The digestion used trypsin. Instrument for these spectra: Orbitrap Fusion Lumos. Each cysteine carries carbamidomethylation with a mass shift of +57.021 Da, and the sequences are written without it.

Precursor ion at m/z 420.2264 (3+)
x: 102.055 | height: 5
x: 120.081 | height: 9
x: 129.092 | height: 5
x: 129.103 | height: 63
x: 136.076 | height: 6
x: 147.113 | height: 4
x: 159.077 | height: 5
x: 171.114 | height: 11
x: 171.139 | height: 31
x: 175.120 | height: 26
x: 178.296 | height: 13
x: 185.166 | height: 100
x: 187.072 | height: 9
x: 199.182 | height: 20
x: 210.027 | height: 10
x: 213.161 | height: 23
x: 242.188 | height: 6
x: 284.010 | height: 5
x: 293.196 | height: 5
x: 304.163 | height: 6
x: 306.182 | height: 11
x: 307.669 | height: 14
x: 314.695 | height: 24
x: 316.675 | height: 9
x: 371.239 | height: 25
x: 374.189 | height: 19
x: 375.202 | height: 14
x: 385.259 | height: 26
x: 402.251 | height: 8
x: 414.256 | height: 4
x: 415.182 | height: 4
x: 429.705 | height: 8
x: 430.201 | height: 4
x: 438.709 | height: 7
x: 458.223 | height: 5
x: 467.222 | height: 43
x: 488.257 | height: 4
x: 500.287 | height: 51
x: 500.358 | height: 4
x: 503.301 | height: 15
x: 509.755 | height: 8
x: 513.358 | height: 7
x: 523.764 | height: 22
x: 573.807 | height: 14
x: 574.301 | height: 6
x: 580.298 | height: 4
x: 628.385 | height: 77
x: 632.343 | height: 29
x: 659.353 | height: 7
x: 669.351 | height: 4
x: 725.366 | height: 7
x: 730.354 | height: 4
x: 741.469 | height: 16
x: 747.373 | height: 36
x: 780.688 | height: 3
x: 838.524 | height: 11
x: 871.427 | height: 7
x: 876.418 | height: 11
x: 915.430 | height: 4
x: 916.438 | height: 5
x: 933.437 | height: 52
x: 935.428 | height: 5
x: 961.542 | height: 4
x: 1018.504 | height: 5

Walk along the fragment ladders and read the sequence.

The precursor m/z of 420.2264 at charge 3+ translates to a neutral mass of 1257.657 Da.

y fragments, read from the C-terminus, starting with one water and one proton (19.018):
y1 175.120: +156.102 = R
y2 304.163: +129.043 = E
y3 375.202: +71.039 = A
y4 503.301: +128.099 = K
y5 632.343: +129.042 = E
y6 747.373: +115.030 = a gap consistent with D
y7 876.418: +129.045 = E
y8 933.437: +57.019 = G
The last y ion falls 325.23 short of MH+, which corresponds to an open gap

Combined: <325.23>GE<115.030>EKAER. These steps give only the mass of each gap.

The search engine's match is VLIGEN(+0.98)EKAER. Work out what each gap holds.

325.23 Da is VLI, whose residues add up to 325.237.
115.030 Da is N(+0.98), whose residues add up to 115.027.
The whole peptide comes to 1257.656 Da, against 1257.657 measured.

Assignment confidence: very high
Fragment ions:
- 185.17: a2+
- 933.44: y8+
- 467.22: y8++
- 747.37: y6+
- 632.34: y5+
- 175.12: y1+
- 213.16: b2+
- 523.76: y9++
- 374.19: y6++
- 503.30: y4+
- 375.20: y3+
- 307.67: y5-H2O++
- 171.11: IG internal
- 876.42: y7+
- 187.07: GE internal
- 316.68: y5++
- 429.71: y7-H2O++
- 438.71: y7++
- 304.16: y2+
- 159.08: GE-CO internal
- 102.06: imm. E
- 458.22: y8-H2O++
- 915.43: y8-H2O+
- 730.35: y6-NH3+
- 430.20: y7-NH3++
- 580.30: y10++